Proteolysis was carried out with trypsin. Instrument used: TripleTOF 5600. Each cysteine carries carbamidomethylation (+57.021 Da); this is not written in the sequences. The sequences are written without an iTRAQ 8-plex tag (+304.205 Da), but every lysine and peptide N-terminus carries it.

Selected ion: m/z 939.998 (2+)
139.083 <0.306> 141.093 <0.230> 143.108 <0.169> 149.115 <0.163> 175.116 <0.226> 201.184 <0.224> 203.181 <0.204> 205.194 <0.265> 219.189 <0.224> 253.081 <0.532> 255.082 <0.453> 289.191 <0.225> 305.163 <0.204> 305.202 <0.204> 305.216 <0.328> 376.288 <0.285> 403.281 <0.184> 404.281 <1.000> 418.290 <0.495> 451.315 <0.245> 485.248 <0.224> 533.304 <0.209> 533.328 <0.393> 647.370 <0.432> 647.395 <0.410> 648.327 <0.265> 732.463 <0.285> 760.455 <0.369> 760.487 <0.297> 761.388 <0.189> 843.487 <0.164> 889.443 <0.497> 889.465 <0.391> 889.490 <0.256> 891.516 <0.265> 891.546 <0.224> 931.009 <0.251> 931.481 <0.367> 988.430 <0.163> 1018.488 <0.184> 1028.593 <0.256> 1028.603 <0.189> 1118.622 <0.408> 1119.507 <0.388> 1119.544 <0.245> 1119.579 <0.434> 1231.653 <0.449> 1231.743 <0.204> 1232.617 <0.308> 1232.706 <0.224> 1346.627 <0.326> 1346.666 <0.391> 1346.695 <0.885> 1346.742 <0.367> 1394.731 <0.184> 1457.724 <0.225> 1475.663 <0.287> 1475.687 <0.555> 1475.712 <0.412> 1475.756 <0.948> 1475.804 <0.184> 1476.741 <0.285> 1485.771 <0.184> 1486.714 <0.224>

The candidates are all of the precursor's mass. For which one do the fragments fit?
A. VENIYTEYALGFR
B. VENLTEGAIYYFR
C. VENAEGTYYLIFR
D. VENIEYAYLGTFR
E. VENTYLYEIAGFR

Answer: B
Compare the matched b and y ions: 9 for A, 14 for B, 7 for C, 10 for D and 7 for E.

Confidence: 0.99
Fragment matches: 404.281 is b1; 647.370 is b3; 1475.712 is y12; 533.328 is b2; 889.465 is y7; 1346.666 is y11; 760.455 is b4; 931.481 is precursor-NH3^2; 1232.617 is y10; 376.288 is a1; 931.009 is precursor-H2O^2; 1119.544 is y9; 175.116 is y1; 1457.724 is y12-H2O; 485.248 is y3; 305.163 is y2-NH3; 761.388 is y5; 1394.731 is b10; 1018.488 is y8; 843.487 is b5-H2O